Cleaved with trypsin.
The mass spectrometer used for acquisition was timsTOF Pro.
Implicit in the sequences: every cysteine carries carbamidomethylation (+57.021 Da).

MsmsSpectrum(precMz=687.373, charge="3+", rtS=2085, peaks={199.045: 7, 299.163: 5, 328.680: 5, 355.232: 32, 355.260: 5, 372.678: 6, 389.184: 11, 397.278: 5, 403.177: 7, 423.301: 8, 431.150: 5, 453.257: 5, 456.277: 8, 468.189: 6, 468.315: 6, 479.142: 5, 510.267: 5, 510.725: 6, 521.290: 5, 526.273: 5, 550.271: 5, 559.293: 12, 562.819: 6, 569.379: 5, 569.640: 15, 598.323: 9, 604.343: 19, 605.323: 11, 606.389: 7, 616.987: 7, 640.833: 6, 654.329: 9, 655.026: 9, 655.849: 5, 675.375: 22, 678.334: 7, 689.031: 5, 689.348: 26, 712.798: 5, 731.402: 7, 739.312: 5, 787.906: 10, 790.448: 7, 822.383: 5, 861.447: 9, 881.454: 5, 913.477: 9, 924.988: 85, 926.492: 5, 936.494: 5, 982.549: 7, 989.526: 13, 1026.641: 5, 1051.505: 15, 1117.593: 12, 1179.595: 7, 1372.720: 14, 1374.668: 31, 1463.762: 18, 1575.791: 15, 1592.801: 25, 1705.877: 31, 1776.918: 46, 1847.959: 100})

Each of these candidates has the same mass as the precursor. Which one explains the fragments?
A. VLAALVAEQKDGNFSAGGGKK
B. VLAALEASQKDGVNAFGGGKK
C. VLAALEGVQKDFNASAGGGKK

Chosen: C (VLAALEGVQKDFNASAGGGKK).

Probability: 99%
Marked peaks: 355.232 b4 | 468.315 b5 | 562.819 b11++ | 604.343 y7 | 654.329 y13++ | 675.375 y8 | 787.906 y16-H2O++ | 936.494 y10 | 1051.505 y11 | 1179.595 y12 | 1463.762 y15 | 1575.791 y16-NH3 | 1592.801 y16 | 1705.877 y17 | 1776.918 y18 | 1847.959 y19